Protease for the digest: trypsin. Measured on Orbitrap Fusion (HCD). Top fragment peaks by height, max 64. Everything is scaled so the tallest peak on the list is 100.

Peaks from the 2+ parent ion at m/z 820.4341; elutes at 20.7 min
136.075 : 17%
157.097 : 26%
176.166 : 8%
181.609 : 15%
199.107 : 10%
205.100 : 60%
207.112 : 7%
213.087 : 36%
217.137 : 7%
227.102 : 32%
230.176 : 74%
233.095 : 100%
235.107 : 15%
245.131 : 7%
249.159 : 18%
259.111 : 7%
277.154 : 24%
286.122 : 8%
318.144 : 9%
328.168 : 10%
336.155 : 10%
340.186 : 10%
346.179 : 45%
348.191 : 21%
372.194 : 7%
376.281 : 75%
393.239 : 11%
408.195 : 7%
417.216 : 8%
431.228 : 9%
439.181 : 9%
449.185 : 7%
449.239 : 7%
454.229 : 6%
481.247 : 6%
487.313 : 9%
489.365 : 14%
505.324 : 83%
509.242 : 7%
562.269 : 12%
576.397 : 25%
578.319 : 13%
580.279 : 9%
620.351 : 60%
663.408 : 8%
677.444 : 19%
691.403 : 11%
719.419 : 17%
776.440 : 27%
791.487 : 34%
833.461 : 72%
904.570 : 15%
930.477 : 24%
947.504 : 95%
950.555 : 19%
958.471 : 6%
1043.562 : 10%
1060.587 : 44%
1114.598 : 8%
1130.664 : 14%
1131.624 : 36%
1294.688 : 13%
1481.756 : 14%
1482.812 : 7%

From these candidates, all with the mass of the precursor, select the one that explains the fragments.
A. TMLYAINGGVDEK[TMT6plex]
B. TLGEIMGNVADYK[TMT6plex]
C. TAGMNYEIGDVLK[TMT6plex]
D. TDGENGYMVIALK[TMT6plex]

Best fit: A

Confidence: 0.99
Peak labels: 233.10 = b2, 947.50 = y7, 505.32 = y2, 376.28 = y1, 833.46 = y6, 620.35 = y3, 205.10 = a2, 346.18 = b3, 1060.59 = y8, 1131.62 = y9, 776.44 = y5, 157.10 = internal-GV, 277.15 = internal-LY, 930.48 = y7-NH3, 348.19 = internal-LYA, 249.16 = internal-LY-CO, 719.42 = y4, 136.08 = imm Y, 235.11 = internal-YA, 1294.69 = y10, 562.27 = b5-H2O, 328.17 = b3-H2O, 1043.56 = y8-NH3, 580.28 = b5, 487.31 = y2-H2O, 1114.60 = y9-NH3, 207.11 = internal-YA-CO, 408.20 = internal-MLY, 509.24 = b4, 245.13 = internal-ML, 217.14 = internal-ML-CO, 481.25 = a4